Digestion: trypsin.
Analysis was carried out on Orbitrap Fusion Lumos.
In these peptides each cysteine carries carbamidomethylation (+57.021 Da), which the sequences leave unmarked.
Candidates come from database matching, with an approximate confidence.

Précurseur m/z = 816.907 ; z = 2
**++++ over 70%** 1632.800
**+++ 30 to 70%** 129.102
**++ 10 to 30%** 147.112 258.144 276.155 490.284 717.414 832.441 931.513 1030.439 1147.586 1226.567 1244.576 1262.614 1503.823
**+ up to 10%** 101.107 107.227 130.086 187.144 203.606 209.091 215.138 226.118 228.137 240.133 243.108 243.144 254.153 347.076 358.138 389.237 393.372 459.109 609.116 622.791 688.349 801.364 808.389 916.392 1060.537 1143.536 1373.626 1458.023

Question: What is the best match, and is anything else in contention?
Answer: KNQDSEVDGGITLEK [99%]

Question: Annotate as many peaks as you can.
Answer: 147.11 y1, 276.16 y2, 389.24 y3, 490.28 y4, 717.41 y7, 832.44 y8, 931.51 y9, 1060.54 y10, 1147.59 y11, 1262.61 y12, 243.14 b2, 801.36 b7, 916.39 b8, 1030.44 b10, 1143.54 b11, 1244.58 b12, 622.79 b12^2+, 129.10 y1-18, 130.09 y1-17, 258.14 y2-18, 1373.63 y13-17, 226.12 b2-17, 1226.57 b12-18, 101.11 a1, 808.39 precursor-17^2+, 1632.80 precursor, 187.14 IT-28 internal, 215.14 IT internal, 243.11 NQ internal, 358.14 NQD internal